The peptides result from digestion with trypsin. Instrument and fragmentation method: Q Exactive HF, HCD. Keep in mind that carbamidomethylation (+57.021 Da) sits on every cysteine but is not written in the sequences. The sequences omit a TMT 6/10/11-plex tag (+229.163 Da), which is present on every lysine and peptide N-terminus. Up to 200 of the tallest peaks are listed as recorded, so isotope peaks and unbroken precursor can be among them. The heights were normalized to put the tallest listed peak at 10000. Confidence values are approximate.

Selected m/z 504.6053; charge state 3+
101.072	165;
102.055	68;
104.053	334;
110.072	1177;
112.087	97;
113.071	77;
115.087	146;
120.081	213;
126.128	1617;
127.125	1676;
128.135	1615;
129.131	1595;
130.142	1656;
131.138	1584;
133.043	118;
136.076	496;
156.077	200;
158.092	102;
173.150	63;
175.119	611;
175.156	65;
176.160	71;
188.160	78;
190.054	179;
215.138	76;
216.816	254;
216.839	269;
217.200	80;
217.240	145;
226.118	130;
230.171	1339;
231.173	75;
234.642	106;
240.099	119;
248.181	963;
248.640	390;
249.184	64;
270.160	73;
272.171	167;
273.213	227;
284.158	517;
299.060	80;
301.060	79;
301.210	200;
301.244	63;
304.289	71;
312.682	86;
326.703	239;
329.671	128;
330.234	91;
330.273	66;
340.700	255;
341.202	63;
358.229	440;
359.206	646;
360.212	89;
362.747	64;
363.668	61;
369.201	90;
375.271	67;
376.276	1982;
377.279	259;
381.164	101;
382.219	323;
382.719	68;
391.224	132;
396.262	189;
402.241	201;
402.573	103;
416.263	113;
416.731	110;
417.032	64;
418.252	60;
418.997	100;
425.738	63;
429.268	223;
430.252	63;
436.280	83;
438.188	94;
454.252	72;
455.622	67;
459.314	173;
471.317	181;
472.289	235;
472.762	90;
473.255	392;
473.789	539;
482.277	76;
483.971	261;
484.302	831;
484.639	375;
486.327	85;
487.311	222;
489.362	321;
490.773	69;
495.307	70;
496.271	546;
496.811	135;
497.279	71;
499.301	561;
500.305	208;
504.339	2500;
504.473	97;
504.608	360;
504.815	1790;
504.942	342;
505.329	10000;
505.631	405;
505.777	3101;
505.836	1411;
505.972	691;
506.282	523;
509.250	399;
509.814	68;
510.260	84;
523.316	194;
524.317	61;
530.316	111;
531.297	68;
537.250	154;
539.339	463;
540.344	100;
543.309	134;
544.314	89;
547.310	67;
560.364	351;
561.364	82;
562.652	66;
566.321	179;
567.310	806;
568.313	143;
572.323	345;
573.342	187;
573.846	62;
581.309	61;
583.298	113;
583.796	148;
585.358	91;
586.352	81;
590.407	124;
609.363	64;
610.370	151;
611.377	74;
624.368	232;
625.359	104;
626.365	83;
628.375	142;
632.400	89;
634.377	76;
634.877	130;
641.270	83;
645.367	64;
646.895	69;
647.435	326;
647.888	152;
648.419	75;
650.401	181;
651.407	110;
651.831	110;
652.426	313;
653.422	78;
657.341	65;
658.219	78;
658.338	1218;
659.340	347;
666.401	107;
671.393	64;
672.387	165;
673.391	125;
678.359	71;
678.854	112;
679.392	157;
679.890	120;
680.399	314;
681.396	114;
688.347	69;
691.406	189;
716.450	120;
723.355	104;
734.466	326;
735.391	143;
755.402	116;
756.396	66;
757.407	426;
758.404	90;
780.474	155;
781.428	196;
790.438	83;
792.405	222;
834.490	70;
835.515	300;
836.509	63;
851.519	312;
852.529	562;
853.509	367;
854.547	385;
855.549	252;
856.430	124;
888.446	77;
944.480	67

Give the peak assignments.
376.28 y1 | 127.13 tag reporter | 130.14 tag reporter | 126.13 tag reporter | 128.14 tag reporter | 129.13 tag reporter | 131.14 tag reporter | 230.17 cleaved tag | 658.34 b4 | 757.41 b5 | 504.61 precursor^3+ | 560.36 y3-CH4SO | 659.34 b4 isotope | 504.94 precursor^3+ isotope | 104.05 imm M | 377.28 y1 isotope | 624.37 y3 | 273.21 a1 | 429.27 b2 | 301.21 b1 | 523.32 y2 | 691.41 y4-CH4SO | 459.31 y2-CH4SO | 101.07 imm Q | 543.31 b3 | 755.40 y4 | 369.20 y4-H2O^2+ | 758.40 b5 isotope | 544.31 b3 isotope | 312.68 y3^2+ | 561.36 y3-CH4SO isotope | 888.45 b6 | 231.17 cleaved tag isotope | 524.32 y2 isotope

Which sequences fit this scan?
AQNDVMTM[Oxidation]K, 98%

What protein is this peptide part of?
B-cell receptor-associated protein (Bcap29, Q5XIU4), residues 201 to 209.